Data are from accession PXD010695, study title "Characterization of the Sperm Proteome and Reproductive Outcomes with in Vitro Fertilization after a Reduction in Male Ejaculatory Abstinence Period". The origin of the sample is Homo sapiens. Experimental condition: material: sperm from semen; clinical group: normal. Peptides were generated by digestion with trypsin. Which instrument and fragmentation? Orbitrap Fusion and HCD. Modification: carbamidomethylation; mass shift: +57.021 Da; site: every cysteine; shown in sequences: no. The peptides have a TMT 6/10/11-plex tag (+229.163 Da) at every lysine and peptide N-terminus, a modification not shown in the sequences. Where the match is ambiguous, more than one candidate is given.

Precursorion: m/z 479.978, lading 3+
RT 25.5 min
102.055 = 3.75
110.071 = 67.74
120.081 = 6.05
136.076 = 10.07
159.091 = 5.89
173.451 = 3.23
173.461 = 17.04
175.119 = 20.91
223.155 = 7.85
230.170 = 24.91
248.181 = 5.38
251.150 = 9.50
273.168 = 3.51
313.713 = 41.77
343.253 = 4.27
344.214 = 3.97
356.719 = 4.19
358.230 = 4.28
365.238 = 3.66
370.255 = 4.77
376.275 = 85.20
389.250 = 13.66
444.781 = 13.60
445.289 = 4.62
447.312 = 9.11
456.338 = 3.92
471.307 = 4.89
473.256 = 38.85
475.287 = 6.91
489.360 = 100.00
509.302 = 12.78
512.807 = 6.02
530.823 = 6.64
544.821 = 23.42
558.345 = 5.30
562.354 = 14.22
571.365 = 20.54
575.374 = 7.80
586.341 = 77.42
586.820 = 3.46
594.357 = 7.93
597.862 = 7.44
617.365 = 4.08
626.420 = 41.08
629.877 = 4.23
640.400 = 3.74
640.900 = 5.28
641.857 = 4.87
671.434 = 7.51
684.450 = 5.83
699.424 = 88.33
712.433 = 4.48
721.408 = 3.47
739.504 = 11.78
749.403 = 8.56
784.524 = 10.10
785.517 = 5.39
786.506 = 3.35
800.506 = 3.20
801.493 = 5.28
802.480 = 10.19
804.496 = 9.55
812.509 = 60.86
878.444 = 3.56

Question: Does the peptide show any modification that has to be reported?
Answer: No, none.

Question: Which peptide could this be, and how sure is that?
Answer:
1. NELLLHLK | 0.99

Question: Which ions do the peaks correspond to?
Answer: 376.275: y1, 489.360: y2, 626.420: y3, 313.713: y3++, 739.504: y4, 370.255: y4++, 344.214: b1, 473.256: b2, 586.341: b3, 699.424: b4, 812.509: b5, 475.287: b6++, 558.345: a3, 671.434: a4, 223.155: internal LH-CO, 251.150: internal LH, 102.055: immonium E, 110.071: immonium H, 230.170: tag ion

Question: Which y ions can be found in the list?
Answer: y1, y2, y3 and y4.

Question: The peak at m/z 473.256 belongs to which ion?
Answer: The ion b2 gives the peak at m/z 473.256; it corresponds to the first 2 residues (NE), charge 1+.